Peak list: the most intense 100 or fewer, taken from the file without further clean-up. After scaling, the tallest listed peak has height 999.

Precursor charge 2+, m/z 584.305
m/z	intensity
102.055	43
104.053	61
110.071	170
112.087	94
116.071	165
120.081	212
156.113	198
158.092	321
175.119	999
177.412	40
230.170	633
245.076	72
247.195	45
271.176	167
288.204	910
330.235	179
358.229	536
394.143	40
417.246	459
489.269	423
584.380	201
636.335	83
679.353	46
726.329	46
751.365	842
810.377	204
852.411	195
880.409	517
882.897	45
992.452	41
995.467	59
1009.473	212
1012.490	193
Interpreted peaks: y1 (175.119), y2 (288.204), y3 (417.246), y6 (810.377), b1 (358.229), b2 (489.269), b3 (636.335), b4 (751.365), b5 (880.409), y1-NH3 (158.092), y2-NH3 (271.176), a1 (330.235), a5 (852.411), internal DE (245.076), internal MFD (394.143), Imm-E (102.055), Imm-M (104.053), Imm-R-NH3 (112.087), Imm-F (120.081), intact tag (230.170)
First choice: (+229.16)-QMFDELR, probability 0.99
Modifications: a TMT 6/10/11-plex tag on the N-terminus | Intensity explained: 83% | Bonds covered: 6 of 6 | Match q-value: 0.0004 | Order taken from the database: none

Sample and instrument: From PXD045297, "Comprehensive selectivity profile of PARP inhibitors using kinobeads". Taxon: Homo sapiens. Experimental condition: material: lysate mix of HEK293, K-562, HepG2 cells and placenta; method: kinobeads pull-down, TMT labelled. Proteolysis: trypsin.